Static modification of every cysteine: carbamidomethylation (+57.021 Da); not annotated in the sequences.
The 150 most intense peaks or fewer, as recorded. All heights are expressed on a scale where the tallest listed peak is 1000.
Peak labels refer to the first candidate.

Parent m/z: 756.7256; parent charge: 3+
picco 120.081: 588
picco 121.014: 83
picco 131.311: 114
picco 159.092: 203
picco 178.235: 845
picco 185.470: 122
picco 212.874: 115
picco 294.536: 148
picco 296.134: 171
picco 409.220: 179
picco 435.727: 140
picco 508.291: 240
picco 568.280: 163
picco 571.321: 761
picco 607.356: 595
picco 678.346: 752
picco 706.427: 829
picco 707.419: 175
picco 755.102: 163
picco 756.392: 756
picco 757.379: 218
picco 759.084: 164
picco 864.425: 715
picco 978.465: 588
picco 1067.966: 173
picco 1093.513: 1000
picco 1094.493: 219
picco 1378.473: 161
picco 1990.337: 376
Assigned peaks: 678.35 -> y6; 864.43 -> y7; 978.47 -> y8; 296.13 -> b3; 409.22 -> b4; 508.29 -> b5; 607.36 -> b6; 706.43 -> b7; 159.09 -> Imm-W
Candidates:
* GTHLVVVPASTLDNWSSELSR, 90%
PTMs: none
Formula: C99H158N28O33
Monoisotopic mass: 2267.1546 Da
Mass error: +0.2 ppm
Explained intensity: 40%
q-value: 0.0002
Source protein: SWI/SNF-related matrix-associated actin-dependent regulator of chromatin subfamily A containing DEAD/H box 1 homolog (LOC113501741, A0A7E5WDG9)
Residues: 390-410
Residues the ladder does not order: G1-H3, P8-D13, S16-R21

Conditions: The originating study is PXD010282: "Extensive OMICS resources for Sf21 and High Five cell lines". Organisms in this study: Spodoptera frugiperda and Trichoplusia ni. The sample: strain: High Five; material: cells; extract: tryptic peptides, high pH reversed-phase prefractionated; method: MaxQuant Andromeda peak list, HCD FTMS. The digest was prepared with trypsin. Charge deconvolution was applied to those fragments whose charge was readable.